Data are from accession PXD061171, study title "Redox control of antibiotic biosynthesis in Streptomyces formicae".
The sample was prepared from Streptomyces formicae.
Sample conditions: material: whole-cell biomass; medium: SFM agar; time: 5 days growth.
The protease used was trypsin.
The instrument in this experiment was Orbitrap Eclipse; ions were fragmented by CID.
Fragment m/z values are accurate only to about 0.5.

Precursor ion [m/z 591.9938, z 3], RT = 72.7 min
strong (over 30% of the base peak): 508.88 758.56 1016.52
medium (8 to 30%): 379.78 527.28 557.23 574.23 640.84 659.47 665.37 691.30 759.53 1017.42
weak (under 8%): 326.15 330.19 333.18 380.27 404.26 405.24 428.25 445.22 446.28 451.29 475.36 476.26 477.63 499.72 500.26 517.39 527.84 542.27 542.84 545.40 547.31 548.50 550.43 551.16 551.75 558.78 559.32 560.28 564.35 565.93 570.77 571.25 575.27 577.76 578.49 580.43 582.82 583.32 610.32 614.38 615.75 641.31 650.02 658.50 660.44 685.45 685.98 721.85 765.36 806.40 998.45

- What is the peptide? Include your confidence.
  (tmtpro)-VIAAVPLDGSAADDR [99%]

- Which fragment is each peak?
  379.78 is b_5 2+ | 405.24 is y_3 | 476.26 is y_4 | 508.88 is y_10 2+ | 517.39 is b_2 | 547.31 is y_5 | 640.84 is b_11-H2O 2+ | 659.47 is b_4 | 660.44 is b_4 isotope | 691.30 is y_7 | 758.56 is b_5 | 759.53 is b_5 isotope | 806.40 is y_8 | 1016.52 is y_10 | 1017.42 is y_10 isotope

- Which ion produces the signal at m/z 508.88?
  The peak at m/z 508.88 is assigned to y_10 2+, which represents the last 10 residues (PLDGSAADDR), charge 2+.

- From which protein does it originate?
  Putative acyl-peptide hydrolase (KY5_6825, A0A291QK62), residues 160 to 174.

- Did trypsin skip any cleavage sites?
  Zero.

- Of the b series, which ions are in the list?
  b2, b4 and b5.